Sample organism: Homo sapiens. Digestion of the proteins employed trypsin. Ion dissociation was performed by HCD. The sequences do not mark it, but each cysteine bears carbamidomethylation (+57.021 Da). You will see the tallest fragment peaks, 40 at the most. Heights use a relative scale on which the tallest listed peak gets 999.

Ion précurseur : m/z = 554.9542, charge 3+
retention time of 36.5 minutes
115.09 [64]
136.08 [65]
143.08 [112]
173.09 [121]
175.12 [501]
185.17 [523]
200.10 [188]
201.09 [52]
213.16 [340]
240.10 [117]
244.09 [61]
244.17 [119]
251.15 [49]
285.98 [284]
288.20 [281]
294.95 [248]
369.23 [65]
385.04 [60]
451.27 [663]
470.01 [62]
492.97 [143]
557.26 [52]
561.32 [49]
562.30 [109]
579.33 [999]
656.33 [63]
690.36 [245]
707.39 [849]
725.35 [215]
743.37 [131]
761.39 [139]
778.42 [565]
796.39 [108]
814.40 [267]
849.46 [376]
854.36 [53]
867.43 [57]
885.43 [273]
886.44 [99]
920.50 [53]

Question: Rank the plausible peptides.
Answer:
1. VLAEQDSAAAQQYIR (very high)

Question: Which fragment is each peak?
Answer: int(AA-CO) (115.09) | imm(Y) (136.08) | int(AA) (143.08) | int(AE-CO) (173.09) | y1 (175.12) | a2 (185.17) | int(AQ) (200.10) | int(AE) (201.09) | b2 (213.16) | int(QD) (244.09) | y2 (288.20) | y3 (451.27) | y4-NH3 (562.30) | y4 (579.33) | b6 (656.33) | y5-NH3 (690.36) | y5 (707.39) | b7-H2O (725.35) | y6-NH3 (761.39) | y6 (778.42) | b8-H2O (796.39) | b8 (814.40) | y7 (849.46) | b9-H2O (867.43) | b9 (885.43) | y8 (920.50)

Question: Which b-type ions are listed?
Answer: b2, b6, b8 and b9.

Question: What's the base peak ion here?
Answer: The peak at m/z 579.33 is assigned to y4, which represents the last 4 residues (QYIR), charge 1+.

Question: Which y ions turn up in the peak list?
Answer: y1, y2, y3, y4, y5, y6, y7 and y8.

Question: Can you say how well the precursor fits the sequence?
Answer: The theoretical m/z is 554.9530, which gives an error of +2.1 ppm.